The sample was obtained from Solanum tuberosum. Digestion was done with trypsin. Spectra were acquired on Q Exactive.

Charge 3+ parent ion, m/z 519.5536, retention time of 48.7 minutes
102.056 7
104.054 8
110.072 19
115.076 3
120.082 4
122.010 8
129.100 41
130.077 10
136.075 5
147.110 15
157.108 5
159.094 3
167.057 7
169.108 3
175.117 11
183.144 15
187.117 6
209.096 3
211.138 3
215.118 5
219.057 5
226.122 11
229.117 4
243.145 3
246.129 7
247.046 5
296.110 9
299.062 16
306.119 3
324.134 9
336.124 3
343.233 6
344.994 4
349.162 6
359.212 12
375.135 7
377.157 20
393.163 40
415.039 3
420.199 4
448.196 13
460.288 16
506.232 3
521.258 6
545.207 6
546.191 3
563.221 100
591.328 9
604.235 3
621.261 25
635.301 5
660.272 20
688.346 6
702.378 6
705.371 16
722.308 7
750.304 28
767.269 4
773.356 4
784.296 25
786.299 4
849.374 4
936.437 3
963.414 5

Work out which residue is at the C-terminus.
Lysine, written K.

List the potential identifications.
#1 [-17.0265]-QQHADPIC[+45.9877]NKPC[+45.9877]K (secure)

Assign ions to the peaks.
y2+ at 296.110 | y3+ at 393.163 | y4+ at 521.258 | y5+ at 635.301 | y6+ at 784.296 | b3+ at 377.157 | b4+ at 448.196 | b5+ at 563.221 | b6+ at 660.272 | b7+ at 773.356 | y6-NH3+ at 767.269 | b5-H2O+ at 545.207 | b5-NH3+ at 546.191 | a3+ at 349.162 | a4+ at 420.199 | internal-NK at 243.145 | immonium H at 110.072